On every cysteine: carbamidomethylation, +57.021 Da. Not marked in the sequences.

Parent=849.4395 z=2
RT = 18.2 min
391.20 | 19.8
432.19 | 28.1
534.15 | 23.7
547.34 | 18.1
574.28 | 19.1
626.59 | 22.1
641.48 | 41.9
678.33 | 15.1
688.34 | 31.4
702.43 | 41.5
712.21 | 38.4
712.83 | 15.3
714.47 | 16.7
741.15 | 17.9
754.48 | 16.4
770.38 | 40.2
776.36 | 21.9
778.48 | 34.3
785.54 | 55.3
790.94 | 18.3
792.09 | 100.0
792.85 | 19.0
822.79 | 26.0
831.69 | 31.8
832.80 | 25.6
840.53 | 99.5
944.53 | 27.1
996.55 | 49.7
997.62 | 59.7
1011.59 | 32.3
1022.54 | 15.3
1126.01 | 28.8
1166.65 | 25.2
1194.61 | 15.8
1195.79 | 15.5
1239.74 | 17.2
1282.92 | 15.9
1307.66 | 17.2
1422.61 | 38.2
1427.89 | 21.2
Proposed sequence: AAQTSDLEKIHLDEK
Estimated probability: 99%
Modifications: none; Theoretical neutral mass: 1696.8632 Da; Mass error: +0.7 ppm; Bonds covered: 10 of 14; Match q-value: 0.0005; Organism: Rattus norvegicus; Observed mass: 1696.864 Da; Order not fixed by the main ion series: T4-S5, E8-K9, E14-K15
Fragment ions:
  391.20 y3
  574.28 b6
  641.48 y5
  712.21 b13^2
  714.47 y12^2
  754.48 y6
  778.48 y13^2
  840.53 precursor-H2O^2
  944.53 b9
  1011.59 y8
  1166.65 a11
  1194.61 b11
  1239.74 y10
  1307.66 b12
  1422.61 b13
  1427.89 y12

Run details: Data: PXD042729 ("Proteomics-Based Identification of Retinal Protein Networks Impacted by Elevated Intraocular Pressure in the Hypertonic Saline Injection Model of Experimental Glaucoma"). The sample derives from Rattus norvegicus. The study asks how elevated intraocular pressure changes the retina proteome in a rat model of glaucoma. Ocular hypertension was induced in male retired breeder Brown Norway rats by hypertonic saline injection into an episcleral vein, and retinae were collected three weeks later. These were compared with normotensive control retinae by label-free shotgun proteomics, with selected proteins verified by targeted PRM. Conditions of this sample: strain: Brown Norway; material: retina; health: ocular hypertension; treatment: hypertonic saline episcleral vein injection; time: 3 weeks after ocular hypertension. Protein cleavage by trypsin. Spectra from LTQ Orbitrap Velos. MS2 resolution: low (0.5 m/z tolerance).